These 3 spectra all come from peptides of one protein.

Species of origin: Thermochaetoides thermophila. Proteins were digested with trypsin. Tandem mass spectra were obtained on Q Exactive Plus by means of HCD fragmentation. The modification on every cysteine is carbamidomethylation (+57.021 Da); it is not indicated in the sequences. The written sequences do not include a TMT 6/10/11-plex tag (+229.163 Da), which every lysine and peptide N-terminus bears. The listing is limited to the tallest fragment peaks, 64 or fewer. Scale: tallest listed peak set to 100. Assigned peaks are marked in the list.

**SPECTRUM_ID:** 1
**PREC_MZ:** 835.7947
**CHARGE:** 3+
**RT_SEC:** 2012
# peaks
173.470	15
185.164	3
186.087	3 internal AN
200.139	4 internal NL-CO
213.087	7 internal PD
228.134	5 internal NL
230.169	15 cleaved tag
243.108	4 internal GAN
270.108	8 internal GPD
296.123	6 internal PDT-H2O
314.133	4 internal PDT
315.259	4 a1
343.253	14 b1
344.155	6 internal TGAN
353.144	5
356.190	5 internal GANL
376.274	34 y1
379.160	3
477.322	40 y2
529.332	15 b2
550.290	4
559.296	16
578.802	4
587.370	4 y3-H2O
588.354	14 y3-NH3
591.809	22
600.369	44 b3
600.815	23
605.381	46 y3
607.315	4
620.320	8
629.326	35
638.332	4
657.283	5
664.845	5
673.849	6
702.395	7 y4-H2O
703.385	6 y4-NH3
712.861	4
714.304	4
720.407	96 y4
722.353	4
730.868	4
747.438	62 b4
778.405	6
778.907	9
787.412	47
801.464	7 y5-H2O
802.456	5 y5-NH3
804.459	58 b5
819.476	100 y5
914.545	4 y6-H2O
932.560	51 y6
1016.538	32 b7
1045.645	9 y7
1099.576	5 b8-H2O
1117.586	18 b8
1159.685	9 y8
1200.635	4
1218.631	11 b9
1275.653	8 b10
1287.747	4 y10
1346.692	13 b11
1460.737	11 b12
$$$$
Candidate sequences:
- IWAFGPDTTGANLLVDQTK (prob. 0.99)

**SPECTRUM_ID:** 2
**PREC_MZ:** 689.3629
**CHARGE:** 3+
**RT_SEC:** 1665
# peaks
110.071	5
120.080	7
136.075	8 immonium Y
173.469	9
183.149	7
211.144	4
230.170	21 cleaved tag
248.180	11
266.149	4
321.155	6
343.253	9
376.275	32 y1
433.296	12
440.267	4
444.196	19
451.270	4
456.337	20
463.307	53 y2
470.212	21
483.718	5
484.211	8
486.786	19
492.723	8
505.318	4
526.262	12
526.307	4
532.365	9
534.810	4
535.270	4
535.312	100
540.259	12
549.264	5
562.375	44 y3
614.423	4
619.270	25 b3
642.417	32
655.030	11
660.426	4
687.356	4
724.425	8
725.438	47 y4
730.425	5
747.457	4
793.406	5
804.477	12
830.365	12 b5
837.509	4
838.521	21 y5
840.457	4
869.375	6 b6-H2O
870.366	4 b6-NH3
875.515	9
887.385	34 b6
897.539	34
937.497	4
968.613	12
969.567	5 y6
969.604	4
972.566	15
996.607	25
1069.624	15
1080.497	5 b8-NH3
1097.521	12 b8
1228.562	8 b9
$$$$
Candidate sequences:
- DCNPNGPLMLYVSK (prob. 0.99)

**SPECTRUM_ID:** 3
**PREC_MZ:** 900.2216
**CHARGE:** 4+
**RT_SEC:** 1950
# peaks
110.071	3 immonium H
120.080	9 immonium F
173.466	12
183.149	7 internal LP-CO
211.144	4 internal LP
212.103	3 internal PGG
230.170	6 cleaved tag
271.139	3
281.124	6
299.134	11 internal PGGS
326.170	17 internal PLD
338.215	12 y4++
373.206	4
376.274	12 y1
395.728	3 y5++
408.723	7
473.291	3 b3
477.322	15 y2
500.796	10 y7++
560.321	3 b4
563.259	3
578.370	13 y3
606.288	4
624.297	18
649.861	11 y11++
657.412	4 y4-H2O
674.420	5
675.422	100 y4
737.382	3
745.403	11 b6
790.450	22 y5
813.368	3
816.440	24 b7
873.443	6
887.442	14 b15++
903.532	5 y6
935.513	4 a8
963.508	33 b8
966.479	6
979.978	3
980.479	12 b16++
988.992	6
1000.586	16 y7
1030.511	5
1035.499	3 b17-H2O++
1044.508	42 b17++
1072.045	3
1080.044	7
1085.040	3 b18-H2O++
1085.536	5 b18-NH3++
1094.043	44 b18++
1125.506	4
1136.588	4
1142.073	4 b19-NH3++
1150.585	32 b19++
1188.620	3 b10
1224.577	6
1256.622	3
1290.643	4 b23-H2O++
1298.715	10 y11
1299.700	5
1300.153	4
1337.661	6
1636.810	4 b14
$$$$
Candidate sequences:
- AATSGQAFPQSVFDHWQVLPGGSPLDPTTK (prob. 0.99)

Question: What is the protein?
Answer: Elongation factor 2 (CTHT_0033570, G0S5T7, Chaetomium thermophilum).

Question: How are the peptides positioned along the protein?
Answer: DCNPNGPLMLYVSK (373-386), IWAFGPDTTGANLLVDQTK (635-653), AATSGQAFPQSVFDHWQVLPGGSPLDPTTK (788-817).

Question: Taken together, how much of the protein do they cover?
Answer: Sequence coverage is 7% (63 of 845 residues).